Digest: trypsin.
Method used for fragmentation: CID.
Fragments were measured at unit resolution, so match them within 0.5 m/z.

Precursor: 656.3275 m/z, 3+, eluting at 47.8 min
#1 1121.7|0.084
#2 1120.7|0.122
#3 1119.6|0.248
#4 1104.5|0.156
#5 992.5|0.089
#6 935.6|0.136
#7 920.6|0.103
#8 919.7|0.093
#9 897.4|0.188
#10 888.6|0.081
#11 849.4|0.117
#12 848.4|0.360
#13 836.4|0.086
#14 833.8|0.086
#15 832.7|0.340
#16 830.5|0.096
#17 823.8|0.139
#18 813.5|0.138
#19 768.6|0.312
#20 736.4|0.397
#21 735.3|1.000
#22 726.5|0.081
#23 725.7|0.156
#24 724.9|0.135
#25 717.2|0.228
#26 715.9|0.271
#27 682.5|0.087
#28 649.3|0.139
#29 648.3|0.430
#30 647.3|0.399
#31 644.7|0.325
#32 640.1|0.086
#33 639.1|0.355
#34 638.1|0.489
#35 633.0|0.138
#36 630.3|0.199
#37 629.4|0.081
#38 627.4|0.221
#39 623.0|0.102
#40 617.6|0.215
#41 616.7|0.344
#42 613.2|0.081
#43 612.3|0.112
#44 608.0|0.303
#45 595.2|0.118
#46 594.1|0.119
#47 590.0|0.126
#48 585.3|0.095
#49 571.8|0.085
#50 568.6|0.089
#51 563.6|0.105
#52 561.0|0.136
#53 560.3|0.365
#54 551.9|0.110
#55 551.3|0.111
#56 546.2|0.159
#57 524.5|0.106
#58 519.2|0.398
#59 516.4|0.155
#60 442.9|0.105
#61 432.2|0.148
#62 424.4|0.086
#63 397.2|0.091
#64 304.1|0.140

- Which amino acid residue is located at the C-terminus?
  It is arginine (R).

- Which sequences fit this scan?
  KYAGLDGTELAISESQER [very likely]; KYAGLDGTEIAISESQER [long shot]

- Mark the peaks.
  304.1 [y2] | 432.2 [y3] | 519.2 [y4] | 551.3 [b11-18^2] | 560.3 [b11^2] | 608.0 [b12-18^2] | 616.7 [b12^2] | 630.3 [b6-18 or y5-18] | 648.3 [y5 or b6] | 715.9 [b14-18^2] | 724.9 [b14^2] | 735.3 [y6] | 736.4 [y6 M+1] | 768.6 [b15^2] | 832.7 [b16^2] | 848.4 [y7] | 849.4 [y7 M+1] | 897.4 [b17^2] | 1119.6 [b11] | 1120.7 [b11 M+1]

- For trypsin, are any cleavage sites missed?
  1, located after K1.